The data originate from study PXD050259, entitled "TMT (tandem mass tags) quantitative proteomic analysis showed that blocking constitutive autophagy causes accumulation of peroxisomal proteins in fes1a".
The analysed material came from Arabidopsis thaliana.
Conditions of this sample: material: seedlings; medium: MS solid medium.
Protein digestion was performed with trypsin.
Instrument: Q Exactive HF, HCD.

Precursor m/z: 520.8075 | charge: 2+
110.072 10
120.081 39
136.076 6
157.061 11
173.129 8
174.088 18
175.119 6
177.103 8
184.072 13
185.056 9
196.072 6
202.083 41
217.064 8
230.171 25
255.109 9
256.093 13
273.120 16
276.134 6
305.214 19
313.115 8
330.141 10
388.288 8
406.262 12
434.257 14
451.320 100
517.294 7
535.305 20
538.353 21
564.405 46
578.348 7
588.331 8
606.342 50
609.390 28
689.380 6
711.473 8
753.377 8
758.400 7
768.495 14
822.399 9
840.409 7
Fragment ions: 451.320 = y1+; 564.405 = y2+; 202.083 = b2+; 120.081 = imm. F; 305.214 = cleaved tag; 174.088 = a2+; 273.120 = b3+; 768.495 = y4+; 256.093 = b3-NH3+; 184.072 = b2-H2O+; 330.141 = b4+; 185.056 = b2-NH3+; 255.109 = b3-H2O+; 313.115 = b4-NH3+; 711.473 = y3+; 276.134 = internal AGF
Best candidate: NSAGFIK[TMTpro] (prob. 99%)
Molecular formula: C41[13C]7H78N10[15N]2O13
Theoretical neutral mass: 1039.5987 Da
Error: +1.7 ppm
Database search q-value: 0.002